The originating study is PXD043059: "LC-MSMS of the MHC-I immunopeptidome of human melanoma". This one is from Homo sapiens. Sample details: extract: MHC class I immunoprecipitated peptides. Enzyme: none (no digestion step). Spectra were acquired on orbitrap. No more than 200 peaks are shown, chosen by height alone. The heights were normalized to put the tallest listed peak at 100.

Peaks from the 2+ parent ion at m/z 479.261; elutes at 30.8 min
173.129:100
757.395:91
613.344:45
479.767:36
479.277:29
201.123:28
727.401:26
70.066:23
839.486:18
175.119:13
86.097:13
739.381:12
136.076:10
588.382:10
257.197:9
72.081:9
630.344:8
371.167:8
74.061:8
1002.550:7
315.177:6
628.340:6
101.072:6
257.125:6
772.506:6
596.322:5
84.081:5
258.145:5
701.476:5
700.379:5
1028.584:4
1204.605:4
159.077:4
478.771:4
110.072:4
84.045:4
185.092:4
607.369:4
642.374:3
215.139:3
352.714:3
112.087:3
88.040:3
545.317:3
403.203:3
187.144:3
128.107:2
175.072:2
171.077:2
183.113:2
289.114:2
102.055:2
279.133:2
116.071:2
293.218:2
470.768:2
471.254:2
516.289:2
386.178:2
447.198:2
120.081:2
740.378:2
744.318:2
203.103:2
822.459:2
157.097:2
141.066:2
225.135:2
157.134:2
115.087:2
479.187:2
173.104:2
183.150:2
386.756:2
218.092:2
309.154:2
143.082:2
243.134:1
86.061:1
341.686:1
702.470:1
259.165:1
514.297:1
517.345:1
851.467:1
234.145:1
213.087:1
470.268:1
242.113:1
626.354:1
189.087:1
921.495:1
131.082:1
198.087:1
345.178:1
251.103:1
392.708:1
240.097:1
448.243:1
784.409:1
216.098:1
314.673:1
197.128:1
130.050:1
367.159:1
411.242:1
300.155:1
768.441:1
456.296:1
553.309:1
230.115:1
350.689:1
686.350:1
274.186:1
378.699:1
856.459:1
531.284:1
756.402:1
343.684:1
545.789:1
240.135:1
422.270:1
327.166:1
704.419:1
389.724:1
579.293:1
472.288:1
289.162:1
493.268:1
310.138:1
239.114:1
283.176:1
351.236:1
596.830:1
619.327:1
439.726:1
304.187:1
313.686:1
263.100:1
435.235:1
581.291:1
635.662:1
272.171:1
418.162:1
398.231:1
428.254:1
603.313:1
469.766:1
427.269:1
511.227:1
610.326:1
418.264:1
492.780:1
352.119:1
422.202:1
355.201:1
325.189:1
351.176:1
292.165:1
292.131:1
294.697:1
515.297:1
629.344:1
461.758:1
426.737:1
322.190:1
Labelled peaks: 175.119 -> y1 | 289.162 -> y2 | 403.203 -> y3 | 516.289 -> y4 | 613.344 -> y5 | 700.379 -> y6 | 350.689 -> y6^2 | 757.395 -> y7 | 856.459 -> y8 | 201.123 -> b2 | 258.145 -> b3 | 345.178 -> b4 | 386.178 -> y3-NH3 | 596.322 -> y5-NH3 | 341.686 -> y6-H2O^2 | 739.381 -> y7-H2O | 183.113 -> b2-H2O | 240.135 -> b3-H2O | 327.166 -> b4-H2O | 74.061 -> a1 | 173.129 -> a2 | 157.097 -> int VG | 185.092 -> int SP | 242.113 -> int GSP | 325.189 -> int PIN | 70.066 -> Imm-P | 72.081 -> Imm-V | 86.097 -> Imm-L/I | 112.087 -> Imm-R-NH3 | 740.378 -> y7-H2O M+1
Plausible peptides: {"TVGSPINNR": 0.99}
Formula: C39H68N14O14; Explained intensity: 52%; Cleavages seen: 8 of 8; From protein: Aminopeptidase O (AOPEP, Q8N6M6); Location: 271-279; Measured neutral mass: 956.507 Da; Order not fixed by the main ion series: none